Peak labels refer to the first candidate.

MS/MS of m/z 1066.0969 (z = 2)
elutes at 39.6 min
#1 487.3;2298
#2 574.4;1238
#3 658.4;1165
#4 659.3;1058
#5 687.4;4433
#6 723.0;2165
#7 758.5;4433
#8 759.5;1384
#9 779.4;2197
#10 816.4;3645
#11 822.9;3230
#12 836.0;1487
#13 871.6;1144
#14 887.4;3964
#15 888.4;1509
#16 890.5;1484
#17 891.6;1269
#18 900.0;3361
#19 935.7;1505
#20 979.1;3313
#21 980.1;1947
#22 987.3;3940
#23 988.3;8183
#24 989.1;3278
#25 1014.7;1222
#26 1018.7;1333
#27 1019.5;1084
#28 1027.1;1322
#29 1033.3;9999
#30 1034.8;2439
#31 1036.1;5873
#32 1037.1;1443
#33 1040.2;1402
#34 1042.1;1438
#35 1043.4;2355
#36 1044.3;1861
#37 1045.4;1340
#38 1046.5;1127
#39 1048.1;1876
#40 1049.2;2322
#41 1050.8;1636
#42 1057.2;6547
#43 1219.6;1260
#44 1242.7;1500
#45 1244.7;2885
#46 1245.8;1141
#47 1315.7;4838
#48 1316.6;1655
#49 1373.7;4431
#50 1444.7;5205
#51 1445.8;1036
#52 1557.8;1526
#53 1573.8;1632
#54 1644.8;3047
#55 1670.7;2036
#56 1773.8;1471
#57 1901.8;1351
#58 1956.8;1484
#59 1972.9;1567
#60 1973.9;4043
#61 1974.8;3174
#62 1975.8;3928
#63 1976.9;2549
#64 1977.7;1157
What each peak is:
574.4	y5
687.4	y6 +L
758.5	y7 +A
887.4	y8 +E
1244.7	y9 +K[TMT6plex]
1315.7	y10 +A
658.4	y10²⁺
1573.8	y12 +EE
1644.8	y13 +A
822.9	y13²⁺
1773.8	y14 +E
487.3	b2 +[TMT6plex]-QE
816.4	b5 +AEE
1373.7	b8 +AK[TMT6plex]E
1557.8	b10 +AL
779.4	b10²⁺
836.0	b11²⁺ +L
900.0	b12²⁺ +Q
979.1	b14²⁺ +AS
723.0	y11²⁺ or b9²⁺
1444.7	y11 or b9
1057.2	precursor-H2O²⁺
759.5	y7 M+1
888.4	y8 M+1
1245.8	y9 M+1
1316.6	y10 M+1
Hits: {"[TMT6plex]-QEAEEAK[TMT6plex]EALLQASR": "99%"}
Modifications: a TMT 6/10/11-plex tag on the N-terminus and a TMT 6/10/11-plex tag on K7
Calculated monoisotopic mass: 2130.1686 Da
Protein match: Moesin (Msn, P26041)
Species: Mus musculus

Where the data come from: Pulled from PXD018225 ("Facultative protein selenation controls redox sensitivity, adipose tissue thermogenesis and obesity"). Sampled organism(s): Mus musculus. Digestion protease: trypsin. Recorded with CID fragmentation (instrument: LTQ Orbitrap Velos). The fragment scans are low resolution (about ±0.5 m/z).